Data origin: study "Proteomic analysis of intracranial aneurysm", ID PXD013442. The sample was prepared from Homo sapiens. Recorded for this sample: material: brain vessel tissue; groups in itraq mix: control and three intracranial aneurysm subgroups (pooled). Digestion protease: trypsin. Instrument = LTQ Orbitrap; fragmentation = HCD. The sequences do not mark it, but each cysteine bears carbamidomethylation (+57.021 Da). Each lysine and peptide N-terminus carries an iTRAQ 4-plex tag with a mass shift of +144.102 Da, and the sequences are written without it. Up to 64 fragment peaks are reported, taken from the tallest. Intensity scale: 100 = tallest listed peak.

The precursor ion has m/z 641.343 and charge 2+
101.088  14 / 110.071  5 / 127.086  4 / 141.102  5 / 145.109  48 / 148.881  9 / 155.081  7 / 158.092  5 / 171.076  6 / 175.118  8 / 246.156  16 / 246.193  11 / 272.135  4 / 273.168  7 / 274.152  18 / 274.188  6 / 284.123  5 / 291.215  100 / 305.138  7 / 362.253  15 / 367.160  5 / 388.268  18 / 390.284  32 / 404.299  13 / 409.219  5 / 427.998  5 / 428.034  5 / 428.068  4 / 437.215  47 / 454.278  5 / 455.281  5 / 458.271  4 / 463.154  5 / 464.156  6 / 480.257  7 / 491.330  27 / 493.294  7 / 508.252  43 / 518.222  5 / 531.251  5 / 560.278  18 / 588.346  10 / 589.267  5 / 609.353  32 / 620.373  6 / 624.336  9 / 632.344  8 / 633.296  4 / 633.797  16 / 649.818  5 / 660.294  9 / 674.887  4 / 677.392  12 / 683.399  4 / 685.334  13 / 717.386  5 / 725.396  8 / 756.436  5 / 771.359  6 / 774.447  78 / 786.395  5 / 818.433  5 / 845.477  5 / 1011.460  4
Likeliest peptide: EYAPGETVK
Assignment confidence: 90%
Formula: C52[13C]6H92N12[15N]2O18
Theoretical neutral mass: 1280.6856 Da
Backbone bonds with an ion: 8 of 8
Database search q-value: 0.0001
From protein: von Willebrand factor (VWF, P04275)
Marked peaks:
101.088  14 "?" / 110.071  5 "?" / 127.086  4 "int(PG-CO)" / 141.102  5 "?" / 145.109  48 "intact tag" / 148.881  9 "?" / 155.081  7 "int(PG)" / 158.092  5 "?" / 171.076  6 "?" / 175.118  8 "?" / 246.156  16 "a1" / 246.193  11 "?" / 272.135  4 "?" / 273.168  7 "?" / 274.152  18 "b1" / 274.188  6 "y1-NH3" / 284.123  5 "int(PGE)" / 291.215  100 "y1" / 305.138  7 "?" / 362.253  15 "?" / 367.160  5 "?" / 388.268  18 "?" / 390.284  32 "y2" / 404.299  13 "?" / 409.219  5 "a2" / 427.998  5 "?" / 428.034  5 "?" / 428.068  4 "?" / 437.215  47 "b2" / 454.278  5 "?" / 455.281  5 "?" / 458.271  4 "?" / 463.154  5 "?" / 464.156  6 "?" / 480.257  7 "a3" / 491.330  27 "y3" / 493.294  7 "?" / 508.252  43 "b3" / 518.222  5 "?" / 531.251  5 "?" / 560.278  18 "?" / 588.346  10 "?" / 589.267  5 "?" / 609.353  32 "?" / 620.373  6 "y4" / 624.336  9 "?" / 632.344  8 "precursor-H2O 2+" / 633.296  4 "?" / 633.797  16 "?" / 649.818  5 "?" / 660.294  9 "?" / 674.887  4 "?" / 677.392  12 "y5" / 683.399  4 "?" / 685.334  13 "?" / 717.386  5 "?" / 725.396  8 "?" / 756.436  5 "y6-H2O" / 771.359  6 "?" / 774.447  78 "y6" / 786.395  5 "?" / 818.433  5 "?" / 845.477  5 "y7" / 1011.460  4 "?"